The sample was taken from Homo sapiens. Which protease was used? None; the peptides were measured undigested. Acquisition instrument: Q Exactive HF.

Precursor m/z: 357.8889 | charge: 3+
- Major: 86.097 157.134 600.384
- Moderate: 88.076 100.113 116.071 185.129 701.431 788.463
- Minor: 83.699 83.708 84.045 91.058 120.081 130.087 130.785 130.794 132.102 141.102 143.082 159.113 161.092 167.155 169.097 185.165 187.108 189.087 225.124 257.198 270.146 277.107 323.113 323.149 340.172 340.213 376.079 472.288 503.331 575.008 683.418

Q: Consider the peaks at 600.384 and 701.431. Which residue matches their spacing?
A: gap=101.047; residue=threonine (T); residue mass=101.048

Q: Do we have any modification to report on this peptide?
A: No, none.

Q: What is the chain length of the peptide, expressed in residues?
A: Residue count: 10.

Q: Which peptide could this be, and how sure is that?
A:
1. ALVSTPVRTK 0.99

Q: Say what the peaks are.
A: y_5+ = 600.384, imm. L/I = 86.097, a_2+ = 157.134, b_2+ = 185.129, y_7+ = 788.463, y_2-NH3++ = 116.071, y_6+ = 701.431, y_1-NH3+ = 130.087, internal-ST-CO = 161.092, internal-VS-CO = 159.113, internal-ST = 189.087, y_4+ = 503.331, internal-VS = 187.108, y_6-H2O+ = 683.418, internal-VS-H2O = 169.097

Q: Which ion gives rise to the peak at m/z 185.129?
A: The identity of the m/z 185.129 peak is b_2+: the first 2 residues (AL), charge 1+.

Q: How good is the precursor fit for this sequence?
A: The theoretical value, m/z 357.8889, yields a relative error of +0.1 ppm.